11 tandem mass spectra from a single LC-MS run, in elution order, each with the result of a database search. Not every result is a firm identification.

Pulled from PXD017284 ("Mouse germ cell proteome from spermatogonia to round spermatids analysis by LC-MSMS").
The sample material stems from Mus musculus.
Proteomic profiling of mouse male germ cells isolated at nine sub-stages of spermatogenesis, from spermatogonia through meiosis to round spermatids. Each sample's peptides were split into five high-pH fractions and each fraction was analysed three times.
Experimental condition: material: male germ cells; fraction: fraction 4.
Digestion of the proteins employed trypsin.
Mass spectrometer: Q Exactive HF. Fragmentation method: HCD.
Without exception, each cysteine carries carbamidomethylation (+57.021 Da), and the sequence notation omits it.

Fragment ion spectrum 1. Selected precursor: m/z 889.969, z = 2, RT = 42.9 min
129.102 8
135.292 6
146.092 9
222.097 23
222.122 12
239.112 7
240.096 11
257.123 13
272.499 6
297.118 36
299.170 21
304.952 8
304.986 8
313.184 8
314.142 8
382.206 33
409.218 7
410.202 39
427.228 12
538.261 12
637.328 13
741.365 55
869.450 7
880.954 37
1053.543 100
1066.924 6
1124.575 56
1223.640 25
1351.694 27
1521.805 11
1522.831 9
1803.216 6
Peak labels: 741.365 y6 | 869.450 y7 | 1053.543 y9 | 1124.575 y10 | 1223.640 y11 | 1351.694 y12 | 1521.805 y14 | 257.123 b2 | 314.142 b3 | 427.228 b4 | 239.112 b2-H2O | 240.096 b2-NH3 | 297.118 b3-NH3 | 409.218 b4-H2O | 410.202 b4-NH3 | 538.261 b5-NH3 | 637.328 b6-NH3 | 880.954 p-NH3^2+ | 299.170 internal QGL | 313.184 internal PSK
Peptide matches:
  QQGLQVAPSKPGPWRE via the M+1 peak 99%
Bonds covered: 8 of 15 | Observed mass: 1777.923 Da (M+1 peak) | Order taken from the database: P8-S9, P11-E16

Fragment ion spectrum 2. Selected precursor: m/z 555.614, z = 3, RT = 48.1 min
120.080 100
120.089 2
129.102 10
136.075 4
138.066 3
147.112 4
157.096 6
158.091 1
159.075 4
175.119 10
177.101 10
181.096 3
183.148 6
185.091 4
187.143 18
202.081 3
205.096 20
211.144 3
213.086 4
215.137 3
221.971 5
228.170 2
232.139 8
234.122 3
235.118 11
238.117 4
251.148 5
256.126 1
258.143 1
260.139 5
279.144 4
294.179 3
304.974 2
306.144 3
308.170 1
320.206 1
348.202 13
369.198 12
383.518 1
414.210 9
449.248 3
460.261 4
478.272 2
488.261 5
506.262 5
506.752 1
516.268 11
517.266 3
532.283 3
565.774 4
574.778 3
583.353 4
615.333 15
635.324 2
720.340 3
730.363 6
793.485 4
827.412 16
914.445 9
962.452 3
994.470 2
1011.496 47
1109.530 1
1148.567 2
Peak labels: 175.119 y1 | 232.139 y2 | 369.198 y3 | 516.268 y4 | 615.333 y5 | 308.170 y5^2+ | 730.363 y6 | 827.412 y7 | 414.210 y7^2+ | 914.445 y8 | 1011.496 y9 | 574.778 y10^2+ | 205.096 b2 | 306.144 b3 | 1148.567 b11 | 158.091 y1-NH3 | 994.470 y9-NH3 | 635.324 b6-H2O | 177.101 a2 | 157.096 internal PS-CO | 159.075 internal GT | 183.148 internal PL-CO | 185.091 internal PS | 211.144 internal PL | 213.086 internal PD | 235.118 internal HP | 238.117 internal GTP-H2O | 251.148 internal LH | 256.126 internal GTP | 348.202 internal PLH | 449.248 internal TPLH | 532.283 internal PLHPS | 120.080 F immonium
Peptide matches:
  FGTPLHPSPDVFHGR via the M+1 peak 99%
Bonds covered: 12 of 14 | Observed mass: 1663.820 Da (M+1 peak) | Order taken from the database: F1-G2, P4-L5

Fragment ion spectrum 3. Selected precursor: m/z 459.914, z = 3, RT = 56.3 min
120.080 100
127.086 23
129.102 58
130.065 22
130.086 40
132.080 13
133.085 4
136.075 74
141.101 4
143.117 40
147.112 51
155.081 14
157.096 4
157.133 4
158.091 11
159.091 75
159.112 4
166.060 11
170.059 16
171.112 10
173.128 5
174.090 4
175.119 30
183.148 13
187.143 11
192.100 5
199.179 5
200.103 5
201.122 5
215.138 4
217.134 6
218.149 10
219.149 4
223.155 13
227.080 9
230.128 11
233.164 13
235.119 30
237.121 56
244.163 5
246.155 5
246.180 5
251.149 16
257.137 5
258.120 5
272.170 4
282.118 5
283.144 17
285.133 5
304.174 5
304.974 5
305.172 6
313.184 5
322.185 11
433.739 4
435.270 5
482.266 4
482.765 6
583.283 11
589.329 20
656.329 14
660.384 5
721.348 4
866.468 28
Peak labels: 147.112 y1 | 656.329 y6 | 866.468 y8 | 433.739 y8^2+ | 482.266 y9^2+ | 171.112 b2 | 129.102 y1-H2O | 130.086 y1-NH3 | 143.117 a2 | 282.118 internal GSH | 159.091 W immonium | 482.765 y9^2+ M+1
Peptide matches:
  GLWGPPIGSHLDK via the M+1 peak 80%
  something unlisted 20%
Observed mass: 1376.720 Da (M+1 peak)

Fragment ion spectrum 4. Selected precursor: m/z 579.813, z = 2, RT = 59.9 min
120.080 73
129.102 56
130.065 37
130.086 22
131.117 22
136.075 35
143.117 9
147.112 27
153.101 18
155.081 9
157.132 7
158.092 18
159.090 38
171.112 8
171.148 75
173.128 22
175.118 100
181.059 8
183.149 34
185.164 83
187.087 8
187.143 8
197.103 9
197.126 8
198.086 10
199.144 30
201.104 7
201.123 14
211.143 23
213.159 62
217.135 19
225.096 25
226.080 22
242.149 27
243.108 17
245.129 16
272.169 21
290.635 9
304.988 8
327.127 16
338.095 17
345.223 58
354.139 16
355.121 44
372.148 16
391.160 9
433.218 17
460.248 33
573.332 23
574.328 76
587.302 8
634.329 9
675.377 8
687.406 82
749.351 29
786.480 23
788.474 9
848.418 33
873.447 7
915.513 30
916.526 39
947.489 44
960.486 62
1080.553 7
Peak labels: 175.118 y1 | 345.223 y3 | 460.248 y4 | 573.332 y5 | 873.447 y7 | 960.486 y8 | 199.144 b2 | 158.092 y1-NH3 | 171.148 a2 | 159.090 W immonium
Peptide matches:
  VVSWNIN[Deamidated]GIR 99%
Bonds covered: 6 of 9 | Observed mass: 1157.611 Da | Order taken from the database: W4-N5, G8-I9

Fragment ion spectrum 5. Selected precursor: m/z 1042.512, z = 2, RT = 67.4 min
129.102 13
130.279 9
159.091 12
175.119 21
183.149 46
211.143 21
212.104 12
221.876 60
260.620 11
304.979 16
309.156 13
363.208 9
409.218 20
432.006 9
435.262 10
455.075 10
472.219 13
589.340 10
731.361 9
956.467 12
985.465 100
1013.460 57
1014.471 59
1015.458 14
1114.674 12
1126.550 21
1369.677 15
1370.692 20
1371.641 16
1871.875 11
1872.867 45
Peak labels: 175.119 y1 | 409.218 y3 | 1013.460 y9 | 1126.550 y10 | 1369.677 y13 | 1872.867 y17 | 985.465 y18^2+ | 211.143 b2 | 183.149 a2 | 1014.471 y9 M+1 | 1370.692 y13 M+1
Peptide matches:
  IPPN[Deamidated]YQGSVIPSASFDAYR via the M+1 peak 60%
  IPPNYQGSVIPSASFDAYR via the M+2 peak 20%
  IPPNYQ[Deamidated]GSVIPSASFDAYR via the M+1 peak 10%
The extra dalton could be deamidation or an isotope peak.
Observed mass: 2083.009 Da (M+1 peak)

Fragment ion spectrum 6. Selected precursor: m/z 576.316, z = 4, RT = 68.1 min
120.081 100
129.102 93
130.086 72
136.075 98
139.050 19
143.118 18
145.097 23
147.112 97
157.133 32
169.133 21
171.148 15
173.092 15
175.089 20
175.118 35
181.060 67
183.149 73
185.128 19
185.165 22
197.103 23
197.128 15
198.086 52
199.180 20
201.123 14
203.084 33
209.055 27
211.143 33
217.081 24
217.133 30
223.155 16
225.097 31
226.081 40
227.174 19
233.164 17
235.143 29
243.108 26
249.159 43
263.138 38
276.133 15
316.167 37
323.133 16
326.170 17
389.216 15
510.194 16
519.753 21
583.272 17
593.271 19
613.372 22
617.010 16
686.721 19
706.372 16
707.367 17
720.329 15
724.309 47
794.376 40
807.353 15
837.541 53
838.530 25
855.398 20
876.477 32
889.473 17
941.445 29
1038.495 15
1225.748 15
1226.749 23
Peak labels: 147.112 y1 | 837.541 y8 | 1225.748 y11 | 613.372 y11^2+ | 686.721 y18^3+ | 243.108 b2 | 129.102 y1-H2O | 130.086 y1-NH3 | 225.097 b2-H2O | 226.081 b2-NH3 | 323.133 b3-NH3 | 807.353 b7-H2O | 326.170 internal PLD | 389.216 internal IFQ | 510.194 internal DEQH | 583.272 internal PLDEQ | 720.329 internal PLDEQH | 120.081 F immonium | 1226.749 y11 M+1
Peptide matches:
  QNPLDEQHIFQLPVRPAAVK via the M+2 peak 60%
  something unlisted 40%
Observed mass: 2301.235 Da (M+2 peak)

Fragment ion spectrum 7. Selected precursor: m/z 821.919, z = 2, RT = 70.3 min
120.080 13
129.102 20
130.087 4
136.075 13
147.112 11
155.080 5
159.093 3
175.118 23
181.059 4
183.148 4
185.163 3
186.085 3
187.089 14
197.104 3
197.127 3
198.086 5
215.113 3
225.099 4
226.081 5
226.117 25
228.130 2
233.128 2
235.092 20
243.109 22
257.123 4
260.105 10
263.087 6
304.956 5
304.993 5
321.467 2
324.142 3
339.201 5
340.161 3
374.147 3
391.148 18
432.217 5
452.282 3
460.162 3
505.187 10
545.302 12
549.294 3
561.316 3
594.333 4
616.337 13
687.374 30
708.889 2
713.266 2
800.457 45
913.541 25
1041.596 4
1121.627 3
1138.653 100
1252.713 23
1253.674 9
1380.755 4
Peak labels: 175.118 y1 | 432.217 y3 | 545.302 y4 | 616.337 y5 | 687.374 y6 | 800.457 y7 | 913.541 y8 | 1041.596 y9 | 1138.653 y10 | 1380.755 y12 | 263.087 b2 | 391.148 b3 | 505.187 b4 | 1121.627 y10-NH3 | 561.316 y10-NH3^2+ | 713.266 b6-NH3 | 235.092 a2 | 215.113 internal QN-CO | 226.117 internal PQ | 243.109 internal QN | 260.105 internal MQ | 339.201 internal PQI | 340.161 internal QNP | 374.147 internal MQN | 452.282 internal PQIL
Peptide matches:
  MMQNPQILAALQER 99%
Bonds covered: 11 of 13 | Observed mass: 1641.823 Da | Termini: one end was not made by the enzyme | Order taken from the database: Q12-E13

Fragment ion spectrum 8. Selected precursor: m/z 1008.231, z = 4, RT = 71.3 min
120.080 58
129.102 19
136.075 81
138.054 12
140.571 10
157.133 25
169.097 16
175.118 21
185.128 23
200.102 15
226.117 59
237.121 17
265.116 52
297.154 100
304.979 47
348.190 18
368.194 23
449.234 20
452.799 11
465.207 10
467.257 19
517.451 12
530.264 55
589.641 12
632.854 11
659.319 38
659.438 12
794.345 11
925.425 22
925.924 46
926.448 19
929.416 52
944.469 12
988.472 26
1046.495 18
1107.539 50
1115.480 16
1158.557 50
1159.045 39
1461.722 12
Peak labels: 175.118 y1 | 530.264 y5 | 929.416 y8 | 465.207 y8^2+ | 1115.480 y10 | 925.425 y17^2+ | 1158.557 y22^2+ | 185.128 b2 | 348.190 b3 | 449.234 b4 | 944.469 b9 | 1107.539 b10 | 157.133 a2 | 169.097 internal PA | 200.102 internal AQ | 226.117 internal PQ | 237.121 internal YT-CO | 265.116 internal YT | 297.154 internal PAQ | 467.257 internal PQAGL | 120.080 F immonium | 136.075 Y immonium | 925.924 y17^2+ M+1
Peptide matches:
  AIYTPAQAQYPMTGFAPQAGLPSHSVQVADHFDGNSPR via the M+3 peak 75%
  AIYTPAQAQYPMTGFAPQAGLPSHSVQ[Deamidated]VADHFDGNSPR via the M+2 peak 15%
The extra dalton could be deamidation or an isotope peak.
Observed mass: 4028.895 Da (M+3 peak)

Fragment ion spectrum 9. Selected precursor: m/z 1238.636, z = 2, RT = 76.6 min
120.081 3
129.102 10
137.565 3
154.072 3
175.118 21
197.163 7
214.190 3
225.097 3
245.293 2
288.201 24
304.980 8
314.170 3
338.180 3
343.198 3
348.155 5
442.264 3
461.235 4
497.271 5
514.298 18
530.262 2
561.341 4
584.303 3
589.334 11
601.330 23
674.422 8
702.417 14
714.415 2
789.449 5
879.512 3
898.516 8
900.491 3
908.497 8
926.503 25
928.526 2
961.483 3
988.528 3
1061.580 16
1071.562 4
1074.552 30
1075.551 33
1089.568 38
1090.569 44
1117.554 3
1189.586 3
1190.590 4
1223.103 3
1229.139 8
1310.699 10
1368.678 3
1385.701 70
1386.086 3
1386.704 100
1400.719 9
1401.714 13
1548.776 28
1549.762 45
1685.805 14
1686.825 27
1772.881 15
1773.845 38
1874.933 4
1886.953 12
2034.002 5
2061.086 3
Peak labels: 175.118 y1 | 288.201 y2 | 514.298 y4 | 601.330 y5 | 714.415 y6 | 900.491 y7 | 1074.552 y9 | 1189.586 y10 | 1385.701 y12 | 1548.776 y13 | 1685.805 y14 | 1772.881 y15 | 442.264 b4 | 589.334 b5 | 702.417 b6 | 789.449 b7 | 926.503 b8 | 1089.568 b9 | 1400.719 b12 | 497.271 y4-NH3 | 584.303 y5-NH3 | 1368.678 y12-NH3 | 908.497 b8-H2O | 1071.562 b9-H2O | 214.190 a2 | 561.341 a5 | 674.422 a6 | 898.516 a8 | 1061.580 a9 | 1229.139 p-NH3^2+ | 225.097 internal SH | 314.170 internal IEA | 338.180 internal LSH | 348.155 internal EAF | 461.235 internal IEAF | 120.081 F immonium | 1075.551 y9 M+1 | 1090.569 b9 M+1 | 1190.590 y10 M+1 | 1386.704 y12 M+1 | 1401.714 b12 M+1
Peptide matches:
  KIEAFLSHYPVDSSWISPELR via the M+2 peak 99%
Bonds covered: 14 of 20 | Observed mass: 2475.257 Da (M+2 peak) | Order taken from the database: K1-A4, P10-V11, P18-E19

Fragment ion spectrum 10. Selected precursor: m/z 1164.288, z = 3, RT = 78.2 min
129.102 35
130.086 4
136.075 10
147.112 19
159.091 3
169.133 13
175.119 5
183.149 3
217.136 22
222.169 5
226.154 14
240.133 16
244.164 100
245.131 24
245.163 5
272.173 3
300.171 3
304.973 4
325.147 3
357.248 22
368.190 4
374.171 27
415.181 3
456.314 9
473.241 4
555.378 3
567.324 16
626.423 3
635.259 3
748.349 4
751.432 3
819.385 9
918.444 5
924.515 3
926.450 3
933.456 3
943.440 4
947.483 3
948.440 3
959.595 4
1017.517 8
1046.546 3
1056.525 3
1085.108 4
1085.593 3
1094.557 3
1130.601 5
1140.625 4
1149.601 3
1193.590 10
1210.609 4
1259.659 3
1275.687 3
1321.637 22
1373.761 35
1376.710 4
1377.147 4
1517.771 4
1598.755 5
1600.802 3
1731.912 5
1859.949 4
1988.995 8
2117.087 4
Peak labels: 147.112 y1 | 244.164 y2 | 357.248 y3 | 456.314 y4 | 555.378 y5 | 626.423 y6 | 959.595 y9 | 1373.761 y13 | 751.432 y14^2+ | 1085.108 y20^2+ | 245.131 b2 | 374.171 b3 | 473.241 b4 | 943.440 b8 | 1056.525 b9 | 1193.590 b10 | 1321.637 b11 | 1731.912 b15 | 1859.949 b16 | 1988.995 b17 | 2117.087 b18 | 1517.771 b27^2+ | 129.102 y1-H2O | 130.086 y1-NH3 | 226.154 y2-H2O | 1140.625 y21-NH3^2+ | 1600.802 b14-H2O | 217.136 a2 | 415.181 internal PSTE | 635.259 internal PSTEGY | 136.075 Y immonium
Peptide matches:
  LMEVNENILHQPSLLQEKPSTEGYIAVVLPK via the M+1 peak 99%
Bonds covered: 18 of 30 | Observed mass: 3489.842 Da (M+1 peak) | Order taken from the database: L1-M2, N5-I8, P12-L15, P19-E22, G23-I25

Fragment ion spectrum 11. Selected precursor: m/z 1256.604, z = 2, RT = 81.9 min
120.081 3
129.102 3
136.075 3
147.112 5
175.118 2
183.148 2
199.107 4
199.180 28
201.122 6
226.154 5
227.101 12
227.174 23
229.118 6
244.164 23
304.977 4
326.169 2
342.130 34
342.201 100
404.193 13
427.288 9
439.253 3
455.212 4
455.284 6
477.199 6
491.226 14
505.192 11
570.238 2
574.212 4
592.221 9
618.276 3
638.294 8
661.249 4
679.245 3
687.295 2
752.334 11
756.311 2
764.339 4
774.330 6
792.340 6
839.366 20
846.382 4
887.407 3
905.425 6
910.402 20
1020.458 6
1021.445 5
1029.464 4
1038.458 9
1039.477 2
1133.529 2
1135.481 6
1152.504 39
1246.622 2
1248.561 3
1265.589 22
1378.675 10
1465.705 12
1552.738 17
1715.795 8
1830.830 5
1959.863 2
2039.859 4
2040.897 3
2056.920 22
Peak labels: 147.112 y1 | 244.164 y2 | 404.193 y3 | 491.226 y4 | 638.294 y5 | 752.334 y6 | 839.366 y7 | 910.402 y8 | 1038.458 y9 | 1152.504 y10 | 1265.589 y11 | 1378.675 y12 | 1465.705 y13 | 1552.738 y14 | 1715.795 y15 | 1830.830 y16 | 1959.863 y17 | 2056.920 y18 | 227.174 b2 | 342.201 b3 | 455.284 b4 | 1133.529 b10 | 1246.622 b11 | 129.102 y1-H2O | 226.154 y2-H2O | 1020.458 y9-H2O | 1021.445 y9-NH3 | 1135.481 y10-NH3 | 1248.561 y11-NH3 | 199.180 a2 | 427.288 a4 | 199.107 internal PE-CO | 201.122 internal SL | 227.101 internal PE | 229.118 internal ID | 326.169 internal DLP | 342.130 internal PED | 439.253 internal IDLP | 455.212 internal DLPE | 505.192 internal PEDY | 592.221 internal PEDYS | 120.081 F immonium | 136.075 Y immonium
Peptide matches:
  LIDLPEDYSSLINQASNFSCPK via the M+1 peak 99%
Bonds covered: 20 of 21 | Observed mass: 2511.193 Da (M+1 peak) | Order taken from the database: none